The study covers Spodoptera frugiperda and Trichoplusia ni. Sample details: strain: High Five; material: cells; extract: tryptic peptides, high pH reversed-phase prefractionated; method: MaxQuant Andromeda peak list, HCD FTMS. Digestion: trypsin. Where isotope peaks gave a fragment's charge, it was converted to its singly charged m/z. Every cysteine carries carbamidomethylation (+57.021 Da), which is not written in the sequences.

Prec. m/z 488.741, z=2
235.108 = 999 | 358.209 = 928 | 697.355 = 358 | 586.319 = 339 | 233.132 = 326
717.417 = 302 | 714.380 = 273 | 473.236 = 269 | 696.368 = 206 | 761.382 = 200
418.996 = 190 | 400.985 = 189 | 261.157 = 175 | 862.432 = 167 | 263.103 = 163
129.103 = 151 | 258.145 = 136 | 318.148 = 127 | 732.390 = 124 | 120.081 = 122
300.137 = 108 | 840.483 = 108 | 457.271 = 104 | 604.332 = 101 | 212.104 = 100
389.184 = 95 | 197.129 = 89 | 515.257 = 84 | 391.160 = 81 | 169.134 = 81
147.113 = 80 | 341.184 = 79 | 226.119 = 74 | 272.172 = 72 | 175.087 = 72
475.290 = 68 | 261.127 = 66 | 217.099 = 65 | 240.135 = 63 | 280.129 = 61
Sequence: DFQIDPNK (prob. 0.99)
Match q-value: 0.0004; From protein: Ribosome assembly protein 1 (LOC113503609, A0A7E5WLA0); Residues whose order the peaks leave open: D1-F2
Marked peaks:
* 147.113 = y1
* 261.157 = y2
* 358.209 = y3
* 473.236 = y4
* 586.319 = y5
* 714.380 = y6
* 263.103 = b2
* 391.160 = b3
* 129.103 = y1-H2O
* 341.184 = y3-NH3
* 696.368 = y6-H2O
* 697.355 = y6-NH3
* 235.108 = a2
* 212.104 = int PN
* 120.081 = immonium F